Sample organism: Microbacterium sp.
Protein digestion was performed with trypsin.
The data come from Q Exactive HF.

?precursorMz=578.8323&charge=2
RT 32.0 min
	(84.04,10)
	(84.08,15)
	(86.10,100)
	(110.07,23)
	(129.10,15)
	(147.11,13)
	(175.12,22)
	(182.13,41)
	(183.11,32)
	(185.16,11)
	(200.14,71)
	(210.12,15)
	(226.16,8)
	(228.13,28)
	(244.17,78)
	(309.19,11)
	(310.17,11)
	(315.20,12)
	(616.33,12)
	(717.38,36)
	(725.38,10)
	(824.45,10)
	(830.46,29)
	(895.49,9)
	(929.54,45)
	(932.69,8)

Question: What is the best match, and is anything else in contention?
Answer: QVVITSDVAPK
Probability correct: 0.99

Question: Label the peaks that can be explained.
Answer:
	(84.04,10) immonium Q-NH3
	(84.08,15) immonium K-NH3
	(86.10,100) immonium L/I
	(110.07,23) none
	(129.10,15) y1-H2O
	(147.11,13) y1
	(175.12,22) none
	(182.13,41) none
	(183.11,32) none
	(185.16,11) none
	(200.14,71) a2
	(210.12,15) b2-H2O
	(226.16,8) y2-H2O
	(228.13,28) b2
	(244.17,78) y2
	(309.19,11) b3-H2O
	(310.17,11) b3-NH3
	(315.20,12) y3
	(616.33,12) y6
	(717.38,36) y7
	(725.38,10) b7-H2O
	(824.45,10) b8-H2O
	(830.46,29) y8
	(895.49,9) b9-H2O
	(929.54,45) y9
	(932.69,8) none

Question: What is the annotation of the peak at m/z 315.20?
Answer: Ion: y3. m/z: 315.20. Corresponds to the last 3 residues (APK), charge 1+.

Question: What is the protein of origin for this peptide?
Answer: Chromosomal replication initiator protein DnaA (dnaA, A0ACD4B6B5, Microbacterium maritypicum), residues 257 to 267.

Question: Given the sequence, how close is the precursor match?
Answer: The calculated value is m/z 578.8322, and the resulting error is +0.1 ppm.